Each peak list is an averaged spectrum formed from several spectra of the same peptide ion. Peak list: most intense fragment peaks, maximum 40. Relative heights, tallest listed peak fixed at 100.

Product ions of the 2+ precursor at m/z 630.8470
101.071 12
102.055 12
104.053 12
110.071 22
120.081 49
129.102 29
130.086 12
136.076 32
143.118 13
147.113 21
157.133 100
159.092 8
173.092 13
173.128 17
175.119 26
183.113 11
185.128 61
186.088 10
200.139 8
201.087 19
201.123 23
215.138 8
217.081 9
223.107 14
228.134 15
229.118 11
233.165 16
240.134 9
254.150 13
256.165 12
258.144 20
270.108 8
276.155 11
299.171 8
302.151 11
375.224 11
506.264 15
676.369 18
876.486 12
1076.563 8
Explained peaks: 147.113 -> y1 +K | 276.155 -> y2 +E | 375.224 -> y3 +V | 506.264 -> y4 +M | 676.369 -> y6 +GI | 876.486 -> y8 +SI | 1076.563 -> y10 +AE | 185.128 -> b2 +AL | 256.165 -> b3 +A | 129.102 -> y1-H2O | 130.086 -> y1-NH3 | 258.144 -> y2-H2O | 157.133 -> a2 | 173.092 -> internal AE-CO | 173.128 -> internal SI-CO | 183.113 -> internal SI-H2O | 201.087 -> internal AE | 201.123 -> internal SI | 217.081 -> internal ES | 229.118 -> internal VE | 302.151 -> internal GIM | 102.055 -> imm. E | 104.053 -> imm. M
Sequences that fit:
1. ALAESIGIMVEK: 99%
Formula: C55H97N13O18S; Theoretical neutral mass: 1259.6795 Da; Bonds covered: 8 of 11

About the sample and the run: The sample is from Escherichia coli. Which fragmentation method? HCD.